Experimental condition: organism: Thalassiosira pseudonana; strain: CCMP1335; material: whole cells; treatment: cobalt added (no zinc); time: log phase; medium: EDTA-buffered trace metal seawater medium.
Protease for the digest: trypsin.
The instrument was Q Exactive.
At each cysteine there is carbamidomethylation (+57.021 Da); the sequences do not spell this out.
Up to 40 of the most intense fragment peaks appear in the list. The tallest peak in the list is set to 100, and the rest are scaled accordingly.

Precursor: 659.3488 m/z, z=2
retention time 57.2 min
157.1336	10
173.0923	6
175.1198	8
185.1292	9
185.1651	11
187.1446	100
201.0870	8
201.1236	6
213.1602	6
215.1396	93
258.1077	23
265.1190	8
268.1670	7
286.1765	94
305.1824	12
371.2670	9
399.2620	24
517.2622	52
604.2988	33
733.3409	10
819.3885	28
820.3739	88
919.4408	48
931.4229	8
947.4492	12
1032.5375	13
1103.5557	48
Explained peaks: 305.18: y_3 +GTK, 517.26: y_5 +PD, 604.30: y_6 +S, 733.34: y_7 +E, 820.37: y_8 +S, 919.44: y_9 +V, 1032.54: y_10 +L, 1103.56: y_11 +A, 215.14: b_2 +TL, 286.18: b_3 +A, 399.26: b_4 +L, 268.17: b_3-H2O, 187.14: a_2, 371.27: a_4, 157.13: internal LA-CO, 185.13: internal LA, 185.17: internal LV-CO, 213.16: internal LV
ID: TLALVSESPDGTK, 99%
Modified residues: none
Monoisotopic mass: 1316.6824 Da
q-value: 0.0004
Protein: Uncharacterized protein (THAPSDRAFT_24738, B8CBW7)
Position in protein: 365-377